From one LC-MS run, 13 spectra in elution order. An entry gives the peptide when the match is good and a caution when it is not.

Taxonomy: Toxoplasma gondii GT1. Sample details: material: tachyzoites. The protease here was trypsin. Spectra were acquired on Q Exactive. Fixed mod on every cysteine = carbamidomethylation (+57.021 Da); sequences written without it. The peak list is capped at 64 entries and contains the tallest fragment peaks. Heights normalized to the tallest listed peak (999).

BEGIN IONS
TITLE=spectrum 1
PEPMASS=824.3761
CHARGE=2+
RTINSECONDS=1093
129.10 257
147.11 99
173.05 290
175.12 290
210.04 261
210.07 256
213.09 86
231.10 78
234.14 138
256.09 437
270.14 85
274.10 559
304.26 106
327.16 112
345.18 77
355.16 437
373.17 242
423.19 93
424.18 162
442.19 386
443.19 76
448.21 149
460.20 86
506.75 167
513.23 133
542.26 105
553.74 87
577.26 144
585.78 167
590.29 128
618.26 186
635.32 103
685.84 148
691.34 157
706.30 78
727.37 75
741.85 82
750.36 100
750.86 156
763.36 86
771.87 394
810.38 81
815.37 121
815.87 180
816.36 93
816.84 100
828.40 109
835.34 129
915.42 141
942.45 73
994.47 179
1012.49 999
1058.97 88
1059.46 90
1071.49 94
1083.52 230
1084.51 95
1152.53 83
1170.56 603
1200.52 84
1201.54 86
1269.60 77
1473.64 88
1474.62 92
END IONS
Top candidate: AVLEERDEEEGSER - firm, 99%
Elemental formula: C65H106N20O30 | Precursor error: -0.4 ppm | Intensity explained: 16% | Cleavages seen: 7 of 13 | Organism: Toxoplasma gondii
Peak labels: {"175.12": "y1", "448.21": "y4", "553.74": "y9^2", "577.26": "y5", "618.26": "y10^2", "706.30": "y6", "815.37": "prec-H2O^2", "815.87": "prec-NH3^2", "835.34": "y7", "942.45": "b8", "1071.49": "b9", "1200.52": "b10", "1201.54": "b10 13C", "1473.64": "b13"}

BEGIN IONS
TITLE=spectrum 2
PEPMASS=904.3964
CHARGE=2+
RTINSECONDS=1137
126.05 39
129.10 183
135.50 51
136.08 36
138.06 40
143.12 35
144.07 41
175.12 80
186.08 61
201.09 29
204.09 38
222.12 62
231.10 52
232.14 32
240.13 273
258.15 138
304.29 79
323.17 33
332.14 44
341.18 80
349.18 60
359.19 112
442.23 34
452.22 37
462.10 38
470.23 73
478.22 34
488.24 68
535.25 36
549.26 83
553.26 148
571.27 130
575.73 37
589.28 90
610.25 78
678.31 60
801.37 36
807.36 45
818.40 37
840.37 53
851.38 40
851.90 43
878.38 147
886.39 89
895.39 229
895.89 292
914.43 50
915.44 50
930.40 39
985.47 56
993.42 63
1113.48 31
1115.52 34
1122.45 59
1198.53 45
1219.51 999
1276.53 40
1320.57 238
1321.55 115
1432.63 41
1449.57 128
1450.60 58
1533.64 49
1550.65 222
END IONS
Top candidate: EKTETPEDAEEAESSR - firm, 99%
Elemental formula: C71H114N20O35 | Precursor error: +1.5 ppm | Intensity explained: 68% | Cleavages seen: 13 of 15 | Organism: Toxoplasma gondii
Peak labels: {"175.12": "y1", "201.09": "AE internal", "231.10": "TE internal", "240.13": "b2-H2O", "258.15": "b2", "332.14": "TET internal", "341.18": "b3-H2O", "349.18": "y3", "359.19": "b3", "470.23": "b4-H2O", "478.22": "y4", "488.24": "b4", "549.26": "y5", "571.27": "b5-H2O", "589.28": "b5", "610.25": "y11^2", "678.31": "y6", "807.36": "y7", "878.38": "y8", "895.39": "prec-H2O^2", "895.89": "prec-NH3^2", "930.40": "b8", "993.42": "y9", "1122.45": "y10", "1219.51": "y11", "1320.57": "y12", "1449.57": "y13", "1533.64": "y14-NH3", "1550.65": "y14"}

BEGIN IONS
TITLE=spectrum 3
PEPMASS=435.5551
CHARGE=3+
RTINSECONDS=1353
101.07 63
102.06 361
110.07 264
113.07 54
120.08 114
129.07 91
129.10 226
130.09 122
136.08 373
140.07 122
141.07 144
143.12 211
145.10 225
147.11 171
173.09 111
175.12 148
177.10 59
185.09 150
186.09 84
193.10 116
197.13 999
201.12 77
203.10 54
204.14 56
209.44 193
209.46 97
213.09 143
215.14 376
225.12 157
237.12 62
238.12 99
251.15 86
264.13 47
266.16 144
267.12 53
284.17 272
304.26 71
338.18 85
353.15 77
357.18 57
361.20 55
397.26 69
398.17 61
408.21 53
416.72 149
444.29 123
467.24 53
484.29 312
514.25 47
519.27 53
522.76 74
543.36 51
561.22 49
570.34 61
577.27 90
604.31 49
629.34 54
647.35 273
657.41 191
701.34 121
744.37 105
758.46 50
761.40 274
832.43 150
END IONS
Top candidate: ELETANYSIHK - firm, 99%
Elemental formula: C57H89N15O20 | Precursor error: +2.0 ppm | Intensity explained: 52% | Cleavages seen: 8 of 10 | Organism: Toxoplasma gondii
Peak labels: {"102.06": "a1", "110.07": "imm(H)", "129.10": "y1-H2O", "130.09": "y1-NH3", "136.08": "imm(Y)", "145.10": "TA-CO internal", "147.11": "y1", "173.09": "TA internal", "186.09": "AN internal", "201.12": "SI internal", "215.14": "a2", "225.12": "b2-H2O", "251.15": "IH internal", "266.16": "y2-H2O", "284.17": "y2", "338.18": "SIH internal", "397.26": "y3", "408.21": "y7-NH3^2", "416.72": "y7^2", "467.24": "y8^2", "484.29": "y4", "522.76": "y9-H2O^2", "629.34": "y5-H2O", "647.35": "y5", "744.37": "y6-NH3", "761.40": "y6", "832.43": "y7"}

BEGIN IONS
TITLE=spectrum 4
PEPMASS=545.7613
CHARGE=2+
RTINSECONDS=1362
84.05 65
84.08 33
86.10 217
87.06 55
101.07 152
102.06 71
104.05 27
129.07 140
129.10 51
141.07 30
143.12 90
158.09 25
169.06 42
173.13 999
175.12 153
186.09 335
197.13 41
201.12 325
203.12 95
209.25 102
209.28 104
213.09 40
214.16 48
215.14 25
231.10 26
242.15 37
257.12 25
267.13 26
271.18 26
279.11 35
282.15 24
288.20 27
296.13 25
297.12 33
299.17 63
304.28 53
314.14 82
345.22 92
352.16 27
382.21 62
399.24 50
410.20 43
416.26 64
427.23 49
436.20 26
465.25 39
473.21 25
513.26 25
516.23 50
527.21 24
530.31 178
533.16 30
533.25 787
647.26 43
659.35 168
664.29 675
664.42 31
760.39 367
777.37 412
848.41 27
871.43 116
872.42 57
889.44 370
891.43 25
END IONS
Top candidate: GAGQIMPTCR - firm, 99%
Elemental formula: C43H75N15O14S2 | Precursor error: +1.9 ppm | Intensity explained: 47% | Cleavages seen: 7 of 9 | Organism: Toxoplasma gondii
Peak labels: {"84.05": "imm(Q-NH3)", "86.10": "imm(L/I)", "101.07": "a2", "104.05": "imm(M)", "129.07": "b2", "158.09": "a3", "175.12": "y1", "186.09": "b3", "214.16": "QI-CO internal", "242.15": "QI internal", "257.12": "AGQ internal", "296.13": "b4-H2O", "297.12": "b4-NH3", "299.17": "GQI internal", "314.14": "b4", "399.24": "a5", "410.20": "b5-NH3", "427.23": "b5", "436.20": "y3", "473.21": "y8-NH3^2", "516.23": "y4-NH3", "533.25": "y4", "647.26": "y5-NH3", "664.29": "y5", "777.37": "y6"}
Probably co-isolated: SLETENAGLR [z=2] - b2 201.12, y2 288.20, y3 345.22, y4 416.26, y5 530.31, y6 659.35, y7 760.39, y8 889.44

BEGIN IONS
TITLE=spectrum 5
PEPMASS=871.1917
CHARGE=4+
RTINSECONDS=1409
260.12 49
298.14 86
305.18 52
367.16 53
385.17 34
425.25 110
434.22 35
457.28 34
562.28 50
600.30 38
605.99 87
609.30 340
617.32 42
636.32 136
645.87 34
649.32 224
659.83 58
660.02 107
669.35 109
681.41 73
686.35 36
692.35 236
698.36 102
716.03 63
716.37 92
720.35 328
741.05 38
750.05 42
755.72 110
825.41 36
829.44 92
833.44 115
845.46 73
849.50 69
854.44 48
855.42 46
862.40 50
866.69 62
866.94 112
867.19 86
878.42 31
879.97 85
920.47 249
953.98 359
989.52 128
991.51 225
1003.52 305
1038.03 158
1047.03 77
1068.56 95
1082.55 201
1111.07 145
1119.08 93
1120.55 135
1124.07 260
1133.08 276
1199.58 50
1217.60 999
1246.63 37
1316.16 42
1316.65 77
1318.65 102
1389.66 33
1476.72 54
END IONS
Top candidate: IRKPGEPAPSTRPSGSACGVSATPEASLASQESAK - firm, 99%
Elemental formula: C144H241N45O53S | Precursor error: +3.2 ppm | Intensity explained: 78% | Cleavages seen: 19 of 34 | Organism: Toxoplasma gondii
Peak labels: {"260.12": "SAT internal", "298.14": "EPA internal", "305.18": "y3", "385.17": "PEAS internal", "425.25": "b8^2", "434.22": "y4", "562.28": "y5", "600.30": "y12-H2O^2", "609.30": "y12^2", "617.32": "b18^3", "636.32": "b19^3", "645.87": "b12^2", "649.32": "y6", "659.83": "y13^2", "669.35": "b20^3", "681.41": "b6", "686.35": "y14-H2O^2", "698.36": "b21^3", "720.35": "y7", "755.72": "b23^3", "833.44": "y8", "845.46": "b17^2", "849.50": "b8", "866.69": "prec-H2O^4", "866.94": "prec-NH3^4", "867.19": "prec-NH3^4 13C", "878.42": "y27^3", "920.47": "y9", "953.98": "b19^2", "991.51": "y10", "1003.52": "b20^2", "1038.03": "b21-H2O^2", "1047.03": "b21^2", "1082.55": "b22^2", "1120.55": "y11", "1124.07": "b23-H2O^2", "1133.08": "b23^2", "1217.60": "y12", "1316.16": "b27-H2O^2", "1316.65": "b27-NH3^2", "1318.65": "y13", "1476.72": "y15"}

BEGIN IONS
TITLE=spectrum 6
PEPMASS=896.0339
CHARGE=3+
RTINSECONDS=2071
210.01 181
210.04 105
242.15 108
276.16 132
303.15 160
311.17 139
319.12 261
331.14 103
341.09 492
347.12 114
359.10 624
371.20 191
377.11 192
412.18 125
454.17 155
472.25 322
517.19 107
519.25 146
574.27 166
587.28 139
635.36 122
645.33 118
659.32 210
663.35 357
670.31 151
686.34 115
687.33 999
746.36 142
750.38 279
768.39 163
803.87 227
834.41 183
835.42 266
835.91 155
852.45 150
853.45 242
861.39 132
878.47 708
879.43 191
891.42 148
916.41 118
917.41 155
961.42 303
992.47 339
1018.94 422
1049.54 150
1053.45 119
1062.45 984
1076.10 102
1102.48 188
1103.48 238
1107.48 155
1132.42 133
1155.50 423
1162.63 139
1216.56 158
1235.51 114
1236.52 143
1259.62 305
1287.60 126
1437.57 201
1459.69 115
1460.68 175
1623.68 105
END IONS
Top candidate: ESCWSDEADDRVEDTGFPANEEK - firm, 99%
Elemental formula: C110H160N30O47S | Precursor error: +1.0 ppm | Intensity explained: 47% | Cleavages seen: 16 of 22 | Organism: Toxoplasma gondii
Peak labels: {"276.16": "y2", "319.12": "CW-CO internal", "347.12": "CW internal", "359.10": "b3-H2O", "371.20": "DRV internal", "377.11": "b3", "412.18": "PANE internal", "519.25": "y4", "670.31": "y6-NH3", "687.33": "y6", "746.36": "y13^2", "803.87": "y14^2", "834.41": "y7", "861.39": "y15^2", "891.42": "y8", "961.42": "y17^2", "992.47": "y9", "1018.94": "y18^2", "1053.45": "y19-H2O^2", "1062.45": "y19^2", "1107.48": "y10", "1155.50": "y20^2", "1235.51": "y21^2", "1236.52": "y11"}

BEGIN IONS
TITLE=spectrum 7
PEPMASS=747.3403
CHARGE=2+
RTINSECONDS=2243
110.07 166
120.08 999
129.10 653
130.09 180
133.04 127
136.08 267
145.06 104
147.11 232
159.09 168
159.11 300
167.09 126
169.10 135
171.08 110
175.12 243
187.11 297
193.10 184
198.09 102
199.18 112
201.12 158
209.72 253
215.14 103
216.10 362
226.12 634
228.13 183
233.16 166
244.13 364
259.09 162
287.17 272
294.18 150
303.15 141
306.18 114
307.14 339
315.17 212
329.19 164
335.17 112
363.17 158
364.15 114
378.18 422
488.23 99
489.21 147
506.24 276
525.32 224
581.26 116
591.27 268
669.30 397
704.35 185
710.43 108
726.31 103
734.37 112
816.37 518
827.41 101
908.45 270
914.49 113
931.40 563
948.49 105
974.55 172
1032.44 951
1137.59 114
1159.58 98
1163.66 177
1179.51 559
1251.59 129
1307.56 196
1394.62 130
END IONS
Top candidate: VSGAFTDFYQACK - firm, 99%
Elemental formula: C67H96N16O21S | Precursor error: +0.3 ppm | Intensity explained: 66% | Cleavages seen: 11 of 12 | Organism: Toxoplasma gondii
Peak labels: {"120.08": "imm(F)", "129.10": "y1-H2O", "130.09": "y1-NH3", "133.04": "imm(C(cam))", "136.08": "imm(Y)", "145.06": "SG internal", "147.11": "y1", "159.11": "a2", "169.10": "b2-H2O", "187.11": "b2", "198.09": "SGA-H2O internal", "216.10": "SGA internal", "226.12": "b3-H2O", "244.13": "b3", "287.17": "a4", "307.14": "y2", "315.17": "b4", "363.17": "YQA internal", "364.15": "FTD internal", "378.18": "y3", "488.23": "y4-H2O", "489.21": "y4-NH3", "506.24": "y4", "581.26": "y9-H2O^2", "669.30": "y5", "816.37": "y6", "931.40": "y7", "1032.44": "y8", "1179.51": "y9", "1307.56": "y11"}

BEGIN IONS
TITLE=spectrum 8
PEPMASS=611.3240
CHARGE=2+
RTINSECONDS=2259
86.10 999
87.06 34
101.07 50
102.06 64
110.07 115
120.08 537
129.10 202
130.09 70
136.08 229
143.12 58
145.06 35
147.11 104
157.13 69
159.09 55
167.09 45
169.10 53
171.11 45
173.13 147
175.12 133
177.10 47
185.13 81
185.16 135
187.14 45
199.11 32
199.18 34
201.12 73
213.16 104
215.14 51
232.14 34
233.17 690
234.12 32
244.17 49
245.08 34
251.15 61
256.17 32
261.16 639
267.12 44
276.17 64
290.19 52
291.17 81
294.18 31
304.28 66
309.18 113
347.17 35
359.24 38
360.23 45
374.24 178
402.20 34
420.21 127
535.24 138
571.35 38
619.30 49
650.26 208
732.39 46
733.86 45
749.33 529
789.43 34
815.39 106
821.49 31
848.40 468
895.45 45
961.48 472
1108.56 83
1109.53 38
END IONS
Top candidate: IFLVVDDEGSK - firm, 99%
Elemental formula: C55H88N12O19 | Precursor error: +3.7 ppm | Intensity explained: 71% | Cleavages seen: 9 of 10 | Organism: Toxoplasma gondii
Peak labels: {"86.10": "imm(L/I)", "102.06": "imm(E)", "120.08": "imm(F)", "129.10": "y1-H2O", "130.09": "y1-NH3", "145.06": "GS internal", "147.11": "y1", "185.16": "LV-CO internal", "213.16": "LV internal", "233.17": "a2", "245.08": "DE internal", "261.16": "b2", "291.17": "y3", "360.23": "FLV internal", "374.24": "b3", "402.20": "y4-H2O", "420.21": "y4", "535.24": "y5", "650.26": "y6", "749.33": "y7", "848.40": "y8", "961.48": "y9", "1108.56": "y10"}

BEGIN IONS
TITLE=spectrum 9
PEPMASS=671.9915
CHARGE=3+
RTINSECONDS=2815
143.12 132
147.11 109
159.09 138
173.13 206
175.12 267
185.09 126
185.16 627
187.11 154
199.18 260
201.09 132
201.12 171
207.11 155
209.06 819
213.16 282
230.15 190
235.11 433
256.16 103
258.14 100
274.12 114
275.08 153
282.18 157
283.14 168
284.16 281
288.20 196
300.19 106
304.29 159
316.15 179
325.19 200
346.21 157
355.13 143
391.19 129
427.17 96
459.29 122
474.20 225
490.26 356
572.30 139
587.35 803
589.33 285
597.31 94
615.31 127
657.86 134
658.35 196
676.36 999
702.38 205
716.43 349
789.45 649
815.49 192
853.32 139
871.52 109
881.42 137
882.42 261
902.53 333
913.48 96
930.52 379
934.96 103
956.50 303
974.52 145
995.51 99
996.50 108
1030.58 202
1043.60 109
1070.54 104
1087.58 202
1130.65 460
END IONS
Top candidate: ICCYAQGMQLLSVVSER - firm, 99%
Elemental formula: C84H140N24O27S3 | Precursor error: +2.2 ppm | Intensity explained: 27% | Cleavages seen: 10 of 16 | Organism: Toxoplasma gondii
Peak labels: {"175.12": "y1", "274.12": "b2", "316.15": "VSE internal", "391.19": "y3", "490.26": "y4", "572.30": "y5-NH3", "589.33": "y5", "658.35": "y6-H2O", "676.36": "y6", "789.45": "y7", "853.32": "b7", "902.53": "y8", "1030.58": "y9"}
Probably co-isolated: LVSLDVGSLIAGAK [z=2] - y1 147.11, b2 213.16, b3 300.19, y4 346.21, y5 459.29, y8 716.43, y10 930.52

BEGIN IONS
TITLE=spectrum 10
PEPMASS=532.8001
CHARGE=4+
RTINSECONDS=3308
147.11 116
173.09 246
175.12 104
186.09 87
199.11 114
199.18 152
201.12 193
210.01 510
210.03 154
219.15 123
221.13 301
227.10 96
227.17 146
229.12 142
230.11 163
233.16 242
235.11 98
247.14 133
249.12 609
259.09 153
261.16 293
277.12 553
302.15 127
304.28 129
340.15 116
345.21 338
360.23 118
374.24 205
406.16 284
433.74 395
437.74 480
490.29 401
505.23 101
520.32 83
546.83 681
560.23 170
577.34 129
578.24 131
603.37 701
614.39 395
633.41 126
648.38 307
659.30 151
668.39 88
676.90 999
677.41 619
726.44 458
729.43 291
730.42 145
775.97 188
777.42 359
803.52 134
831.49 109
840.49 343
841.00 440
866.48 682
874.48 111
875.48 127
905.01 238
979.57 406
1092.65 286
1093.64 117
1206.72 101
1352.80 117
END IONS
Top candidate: ATFEEVVFLLLHDRLPTK - firm, 99%
Elemental formula: C100H158N24O27 | Precursor error: -0.7 ppm | Intensity explained: 74% | Cleavages seen: 14 of 17 | Organism: Toxoplasma gondii
Peak labels: {"147.11": "y1", "173.09": "b2", "199.11": "PT internal", "199.18": "LL-CO internal", "201.12": "EV-CO internal", "219.15": "VF-CO internal", "221.13": "TF-CO internal", "227.17": "LL internal", "229.12": "EV internal", "233.16": "FL-CO internal", "247.14": "VF internal", "249.12": "TF internal", "259.09": "EE internal", "261.16": "FL internal", "277.12": "FE internal", "302.15": "b3-H2O", "345.21": "y3", "360.23": "VFL internal", "374.24": "FLL internal", "406.16": "FEE internal", "433.74": "y7^2", "490.29": "y8^2", "546.83": "y9^2", "560.23": "b5-H2O", "578.24": "b5", "603.37": "y10^2", "614.39": "y5", "659.30": "b6-H2O", "668.39": "y11-NH3^2", "676.90": "y11^2", "726.44": "y12^2", "729.43": "y6", "775.97": "y13^2", "831.49": "y14-H2O^2", "840.49": "y14^2", "841.00": "y14^2 13C", "866.48": "y7", "905.01": "y15^2", "979.57": "y8", "1092.65": "y9", "1352.80": "y11"}

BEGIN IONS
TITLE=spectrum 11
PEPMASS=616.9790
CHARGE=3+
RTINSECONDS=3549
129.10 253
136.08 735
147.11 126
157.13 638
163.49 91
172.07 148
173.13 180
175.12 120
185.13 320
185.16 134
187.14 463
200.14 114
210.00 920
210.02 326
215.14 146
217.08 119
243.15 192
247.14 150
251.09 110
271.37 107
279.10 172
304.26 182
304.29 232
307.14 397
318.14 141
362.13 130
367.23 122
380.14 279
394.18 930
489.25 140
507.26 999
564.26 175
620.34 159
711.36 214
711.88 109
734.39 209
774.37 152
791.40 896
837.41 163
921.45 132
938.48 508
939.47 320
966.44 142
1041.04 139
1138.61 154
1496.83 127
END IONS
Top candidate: ALYDTFSLFGNILSCK - firm, 99%
Elemental formula: C85H129N19O25S | Precursor error: +1.3 ppm | Intensity explained: 61% | Cleavages seen: 11 of 15 | Organism: Toxoplasma gondii
Peak labels: {"129.10": "y1-H2O", "136.08": "imm(Y)", "147.11": "y1", "157.13": "a2", "172.07": "GN internal", "185.13": "b2", "217.08": "DT internal", "279.10": "YD internal", "307.14": "y2", "362.13": "YDT-H2O internal", "380.14": "YDT internal", "394.18": "y3", "489.25": "y4-H2O", "507.26": "y4", "564.26": "b5", "620.34": "y5", "734.39": "y6", "774.37": "y7-NH3", "791.40": "y7", "921.45": "y8-NH3", "938.48": "y8", "1138.61": "y10"}

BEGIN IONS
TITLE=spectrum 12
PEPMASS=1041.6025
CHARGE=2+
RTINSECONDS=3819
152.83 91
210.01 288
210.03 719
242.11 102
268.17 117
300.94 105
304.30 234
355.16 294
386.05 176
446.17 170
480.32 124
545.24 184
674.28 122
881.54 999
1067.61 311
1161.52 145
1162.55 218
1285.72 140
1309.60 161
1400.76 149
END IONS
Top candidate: VLIATLADAFWPGPLSIVAK - tentative, 60%
Peak labels: {"268.17": "GPL internal", "480.32": "b5-H2O", "881.54": "y9", "1067.61": "y10", "1285.72": "y12", "1400.76": "y13"}

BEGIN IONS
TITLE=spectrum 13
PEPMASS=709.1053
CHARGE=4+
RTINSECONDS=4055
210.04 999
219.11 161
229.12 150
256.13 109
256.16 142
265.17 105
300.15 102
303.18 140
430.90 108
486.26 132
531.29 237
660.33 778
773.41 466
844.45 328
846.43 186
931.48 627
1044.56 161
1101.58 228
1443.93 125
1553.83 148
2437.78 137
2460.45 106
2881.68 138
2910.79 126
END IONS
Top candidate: AFADALTGVVEALAENCGLSAIEEVQR - good, 90%
Elemental formula: C121H197N33O43S | Precursor error: -1.5 ppm | Intensity explained: 60% | Cleavages seen: 9 of 26 | Organism: Toxoplasma gondii
Peak labels: {"219.11": "b2", "229.12": "VE internal", "256.16": "GVV internal", "300.15": "DAL internal", "531.29": "y4", "660.33": "y5", "773.41": "y6", "844.45": "y7", "846.43": "b9", "931.48": "y8", "1044.56": "y9", "1101.58": "y10"}